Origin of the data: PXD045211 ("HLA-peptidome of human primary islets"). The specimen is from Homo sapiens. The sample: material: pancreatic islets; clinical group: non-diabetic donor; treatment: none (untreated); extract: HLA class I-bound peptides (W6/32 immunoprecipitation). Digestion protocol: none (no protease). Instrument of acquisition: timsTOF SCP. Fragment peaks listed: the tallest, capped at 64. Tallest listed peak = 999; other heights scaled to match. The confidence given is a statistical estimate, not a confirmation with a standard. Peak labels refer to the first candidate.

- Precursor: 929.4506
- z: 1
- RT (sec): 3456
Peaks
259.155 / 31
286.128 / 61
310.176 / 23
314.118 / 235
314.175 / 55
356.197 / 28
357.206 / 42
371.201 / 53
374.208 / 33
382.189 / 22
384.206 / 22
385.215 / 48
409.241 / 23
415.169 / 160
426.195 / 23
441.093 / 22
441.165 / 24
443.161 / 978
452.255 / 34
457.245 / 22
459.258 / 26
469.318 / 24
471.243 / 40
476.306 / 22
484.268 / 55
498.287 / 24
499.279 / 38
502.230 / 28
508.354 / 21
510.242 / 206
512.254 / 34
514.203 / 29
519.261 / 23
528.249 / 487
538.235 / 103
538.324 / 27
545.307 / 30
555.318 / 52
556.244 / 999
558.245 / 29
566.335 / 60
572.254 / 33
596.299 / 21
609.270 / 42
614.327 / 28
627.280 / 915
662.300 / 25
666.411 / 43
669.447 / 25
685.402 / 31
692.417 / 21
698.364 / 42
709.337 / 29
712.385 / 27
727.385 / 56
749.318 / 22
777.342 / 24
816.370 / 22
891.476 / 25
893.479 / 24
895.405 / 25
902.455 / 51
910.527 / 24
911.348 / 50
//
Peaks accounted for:
- 374.208: y4
- 314.118: b3
- 443.161: b4
- 556.244: b5
- 627.280: b6
- 356.197: y4-H2O
- 538.235: b5-H2O
- 609.270: b6-H2O
- 709.337: b7-NH3
- 286.128: a3
- 415.169: a4
- 528.249: a5
- 314.175: AEI internal
- 385.215: AEIA internal
Candidates:
* (-17.03)-QMAEIAVNA | 99%
Calculated mass: 928.4324 Da
Matched intensity: 71%
Bonds covered: 4 of 8
From protein: T-complex protein 1 subunit epsilon (CCT5, P48643)
Residues: 184-192
Organism: Homo sapiens
Neutral mass: 928.443 Da